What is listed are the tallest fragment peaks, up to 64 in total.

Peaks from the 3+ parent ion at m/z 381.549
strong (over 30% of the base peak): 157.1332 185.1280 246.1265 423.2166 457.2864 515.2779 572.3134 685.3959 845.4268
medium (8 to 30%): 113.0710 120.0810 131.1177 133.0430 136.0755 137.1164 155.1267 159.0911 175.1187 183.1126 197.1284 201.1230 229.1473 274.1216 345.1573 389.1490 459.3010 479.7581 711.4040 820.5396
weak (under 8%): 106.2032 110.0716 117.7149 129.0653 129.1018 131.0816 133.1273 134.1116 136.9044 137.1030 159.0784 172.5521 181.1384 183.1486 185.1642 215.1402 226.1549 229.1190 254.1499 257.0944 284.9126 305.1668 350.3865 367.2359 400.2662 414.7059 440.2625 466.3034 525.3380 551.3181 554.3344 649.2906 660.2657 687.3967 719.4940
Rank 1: IALC[Carbamidomethyl]IDGPKR (prob. 99%)
Monoisotopic mass: 1141.6278 Da
Backbone bonds with an ion: 8 of 9
Protein: FAST kinase domain-containing protein 3, mitochondrial (FASTKD3, Q14CZ7)
Organism: Homo sapiens
Neutral mass: 1141.625 Da
Annotation:
m/z 133.04: imm C(cam)
m/z 157.13: a2
m/z 175.12: y1
m/z 185.13: b2
m/z 201.12: int ID-CO
m/z 226.15: int PK
m/z 229.12: int ID
m/z 229.15: y4²⁺
m/z 246.13: int LC[Carbamidomethyl]-CO
m/z 274.12: int LC[Carbamidomethyl]
m/z 345.16: int ALC[Carbamidomethyl]
m/z 389.15: int C[Carbamidomethyl]ID
m/z 400.27: y3
m/z 414.71: y7-NH3²⁺
m/z 423.22: y7²⁺
m/z 440.26: y4-NH3
m/z 457.29: y4
m/z 479.76: y8²⁺
m/z 515.28: y9²⁺
m/z 572.31: y5
m/z 685.40: y6
m/z 845.43: y7

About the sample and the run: Origin (species): Homo sapiens. Protein digestion was performed with trypsin. Fragmented using HCD.